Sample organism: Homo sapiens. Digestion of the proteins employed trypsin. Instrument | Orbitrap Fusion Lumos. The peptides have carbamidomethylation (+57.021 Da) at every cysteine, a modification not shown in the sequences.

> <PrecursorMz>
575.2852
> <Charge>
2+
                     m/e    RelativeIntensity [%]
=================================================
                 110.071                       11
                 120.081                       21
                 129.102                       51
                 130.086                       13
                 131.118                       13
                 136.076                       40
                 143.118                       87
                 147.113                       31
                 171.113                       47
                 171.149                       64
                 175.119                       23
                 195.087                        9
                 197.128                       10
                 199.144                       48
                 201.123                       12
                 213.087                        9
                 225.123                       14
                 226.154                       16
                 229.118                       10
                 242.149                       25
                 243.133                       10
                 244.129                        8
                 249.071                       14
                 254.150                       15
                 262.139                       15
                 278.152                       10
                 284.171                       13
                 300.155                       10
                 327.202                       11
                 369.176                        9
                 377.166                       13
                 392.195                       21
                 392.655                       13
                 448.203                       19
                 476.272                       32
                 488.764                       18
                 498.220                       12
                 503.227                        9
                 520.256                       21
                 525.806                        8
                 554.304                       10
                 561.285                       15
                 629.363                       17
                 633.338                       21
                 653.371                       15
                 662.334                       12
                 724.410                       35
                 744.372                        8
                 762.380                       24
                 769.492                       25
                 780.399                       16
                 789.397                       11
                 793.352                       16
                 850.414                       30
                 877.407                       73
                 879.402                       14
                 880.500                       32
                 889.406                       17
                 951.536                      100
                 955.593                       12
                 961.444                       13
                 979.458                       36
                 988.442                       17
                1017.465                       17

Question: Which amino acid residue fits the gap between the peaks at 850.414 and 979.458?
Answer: Observed 129.044, residue mass 129.043, matched to glutamate (E).

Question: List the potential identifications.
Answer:
* GLESTTLADKD - very high

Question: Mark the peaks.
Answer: 143.118 (a2), 171.113 (b2), 244.129 (y2-H2O), 262.139 (y2), 300.155 (b3), 369.176 (b4-H2O), 377.166 (y3), 448.203 (y4), 561.285 (y5), 662.334 (y6), 850.414 (y8), 961.444 (y9-H2O), 979.458 (y9)

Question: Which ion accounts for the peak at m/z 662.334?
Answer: m/z 662.334 is y6: the last 6 residues (TLADKD), charge 1+.